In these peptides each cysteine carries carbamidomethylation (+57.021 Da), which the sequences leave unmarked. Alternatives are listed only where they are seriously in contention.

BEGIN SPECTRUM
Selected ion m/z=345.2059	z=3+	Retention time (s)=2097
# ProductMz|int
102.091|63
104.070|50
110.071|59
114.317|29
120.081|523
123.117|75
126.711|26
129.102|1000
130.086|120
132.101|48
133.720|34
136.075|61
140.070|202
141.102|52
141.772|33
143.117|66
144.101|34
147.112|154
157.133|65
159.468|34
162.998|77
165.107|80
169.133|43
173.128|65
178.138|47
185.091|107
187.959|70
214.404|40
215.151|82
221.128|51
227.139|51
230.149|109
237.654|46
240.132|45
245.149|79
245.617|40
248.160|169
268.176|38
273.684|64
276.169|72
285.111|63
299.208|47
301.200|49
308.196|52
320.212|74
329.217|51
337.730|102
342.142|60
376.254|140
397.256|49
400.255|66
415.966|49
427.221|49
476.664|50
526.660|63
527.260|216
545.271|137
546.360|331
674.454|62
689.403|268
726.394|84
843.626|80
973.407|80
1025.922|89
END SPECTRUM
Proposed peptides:
1) (pyro)-QTFKGLKTK | secure, 99%
Chemical formula: C48H80N12O13; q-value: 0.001; Protein: Serine/threonine-protein phosphatase 4 regulatory subunit 3B (PPP4R3B, Q5MIZ7); Residues: 670-678; Species: Homo sapiens; Observed mass: 1032.596 Da; Stretches of unproven order: T2-F3
Interpreted peaks:
| m/z | ion |
|---|---|
| 120.081 | immonium F |
| 129.102 | y(1)-H2O |
| 130.086 | y(1)-NH3 |
| 147.112 | y(1) |
| 185.091 | a(2) |
| 230.149 | y(2)-H2O |
| 248.160 | y(2) |
| 273.684 | y(5)(2+) |
| 299.208 | KGL internal |
| 308.196 | y(8)(3+) |
| 329.217 | y(6)-NH3(2+) |
| 337.730 | y(6)(2+) |
| 342.142 | b(3)-H2O |
| 376.254 | y(3) |
| 400.255 | GLKT internal |
| 527.260 | b(5)-H2O |
| 545.271 | b(5) |
| 546.360 | y(5) |
| 674.454 | y(6) |

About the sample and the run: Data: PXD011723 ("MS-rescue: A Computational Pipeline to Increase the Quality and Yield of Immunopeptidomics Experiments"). Sample source (organism): Homo sapiens. Which protease was used? None; the peptides were measured undigested. The mass spectrometer was Orbitrap Fusion Lumos.